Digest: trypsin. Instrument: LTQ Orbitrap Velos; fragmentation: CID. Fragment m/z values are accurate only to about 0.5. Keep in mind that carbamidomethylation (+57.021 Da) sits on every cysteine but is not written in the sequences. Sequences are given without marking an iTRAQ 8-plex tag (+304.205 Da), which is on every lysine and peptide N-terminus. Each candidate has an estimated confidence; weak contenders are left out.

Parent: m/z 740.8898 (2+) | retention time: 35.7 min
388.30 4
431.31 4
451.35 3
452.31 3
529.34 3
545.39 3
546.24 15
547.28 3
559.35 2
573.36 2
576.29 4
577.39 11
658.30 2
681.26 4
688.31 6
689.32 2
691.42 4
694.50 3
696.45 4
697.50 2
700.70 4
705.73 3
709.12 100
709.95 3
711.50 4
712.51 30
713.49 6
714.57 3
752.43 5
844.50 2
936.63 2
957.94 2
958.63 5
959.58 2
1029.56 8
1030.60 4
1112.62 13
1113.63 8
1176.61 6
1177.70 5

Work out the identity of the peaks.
{"452.31": "b1", "545.39": "y4", "711.50": "y6-H2O", "712.51": "y6-NH3", "713.49": "y6-NH3 isotope", "752.43": "b4", "844.50": "y7", "936.63": "b6", "958.63": "y8", "959.58": "y8 isotope", "1029.56": "y9", "1030.60": "y9 isotope", "1177.70": "b8"}

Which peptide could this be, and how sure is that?
M[Oxidation]ANDAILQER (prob. 99%)

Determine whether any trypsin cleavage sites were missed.
None were missed.